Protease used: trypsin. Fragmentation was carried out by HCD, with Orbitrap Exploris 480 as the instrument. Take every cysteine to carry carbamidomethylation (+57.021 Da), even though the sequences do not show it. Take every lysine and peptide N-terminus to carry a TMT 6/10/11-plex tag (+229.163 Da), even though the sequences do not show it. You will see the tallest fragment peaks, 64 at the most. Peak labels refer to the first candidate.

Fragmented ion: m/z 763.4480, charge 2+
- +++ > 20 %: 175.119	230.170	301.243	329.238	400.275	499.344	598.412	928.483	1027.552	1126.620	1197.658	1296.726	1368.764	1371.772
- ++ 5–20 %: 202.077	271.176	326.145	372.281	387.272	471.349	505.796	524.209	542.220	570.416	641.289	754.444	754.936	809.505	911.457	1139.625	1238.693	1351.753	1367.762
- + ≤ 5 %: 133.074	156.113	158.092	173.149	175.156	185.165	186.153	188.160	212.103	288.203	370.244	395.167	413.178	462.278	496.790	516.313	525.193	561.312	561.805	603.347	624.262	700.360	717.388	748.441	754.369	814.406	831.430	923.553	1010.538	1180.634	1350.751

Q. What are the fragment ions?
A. 175.12 y1; 288.20 y2; 387.27 y3; 516.31 y4; 603.35 y5; 717.39 y6; 831.43 y7; 928.48 y8; 1027.55 y9; 1126.62 y10; 1197.66 y11; 329.24 b1; 400.28 b2; 499.34 b3; 598.41 b4; 809.51 b6; 923.55 b7; 1139.63 b9; 1238.69 b10; 158.09 y1-NH3; 271.18 y2-NH3; 370.24 y3-NH3; 700.36 y6-NH3; 814.41 y7-NH3; 911.46 y8-NH3; 1180.63 y11-NH3; 301.24 a1; 372.28 a2; 471.35 a3; 570.42 a4; 754.44 parent-H2O++; 754.94 parent-NH3++; 212.10 int(PN); 326.15 int(PNN); 413.18 int(PNNS); 542.22 int(PNNSE); 641.29 int(PNNSEV); 230.17 cleaved tag

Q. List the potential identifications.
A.
  VAVVPNNSEVIR (prob. 99%)